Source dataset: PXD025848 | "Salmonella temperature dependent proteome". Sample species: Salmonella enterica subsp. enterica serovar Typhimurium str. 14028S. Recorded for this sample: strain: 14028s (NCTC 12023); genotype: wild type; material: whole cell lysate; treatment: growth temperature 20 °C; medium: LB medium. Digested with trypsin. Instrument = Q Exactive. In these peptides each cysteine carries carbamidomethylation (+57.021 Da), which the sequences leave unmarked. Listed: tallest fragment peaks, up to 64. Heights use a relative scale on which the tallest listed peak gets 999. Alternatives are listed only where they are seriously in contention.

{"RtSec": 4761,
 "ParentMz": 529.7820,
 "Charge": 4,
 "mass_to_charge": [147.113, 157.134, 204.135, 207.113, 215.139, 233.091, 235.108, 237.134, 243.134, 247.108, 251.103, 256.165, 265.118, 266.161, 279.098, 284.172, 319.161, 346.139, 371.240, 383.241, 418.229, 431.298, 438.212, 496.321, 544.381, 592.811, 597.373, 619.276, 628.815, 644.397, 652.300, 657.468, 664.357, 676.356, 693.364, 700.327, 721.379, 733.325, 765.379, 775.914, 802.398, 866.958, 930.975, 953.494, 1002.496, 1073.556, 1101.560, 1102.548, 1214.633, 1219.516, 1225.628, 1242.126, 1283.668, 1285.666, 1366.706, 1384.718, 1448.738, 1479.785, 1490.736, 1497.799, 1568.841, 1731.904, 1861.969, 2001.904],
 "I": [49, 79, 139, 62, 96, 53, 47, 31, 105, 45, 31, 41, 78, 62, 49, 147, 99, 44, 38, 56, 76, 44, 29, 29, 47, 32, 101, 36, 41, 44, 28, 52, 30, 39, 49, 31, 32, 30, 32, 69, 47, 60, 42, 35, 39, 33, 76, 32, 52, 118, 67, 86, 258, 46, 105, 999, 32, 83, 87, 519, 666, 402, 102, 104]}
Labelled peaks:
ion	m/z
y1	147.113
y2	284.172
y3	383.241
y4	496.321
y5	597.373
y11	1283.668
y12	1384.718
y13	1497.799
y14	1568.841
y15	1731.904
y16(2+)	930.975
b3	256.165
y2-H2O	266.161
y12-H2O	1366.706
y13-H2O	1479.785
y14-H2O(2+)	775.914
YA-CO internal	207.113
IT internal	215.139
YA internal	235.108
VH internal	237.134
IE internal	243.134
Leading candidate: AAIEYAITNDRDSVTLVHK
Confidence: 50%
Next best: AALEYAITNDRDSVTLVHK [50%]
The I/L forms fit the peaks equally well.
Neutral mass: 2115.099 Da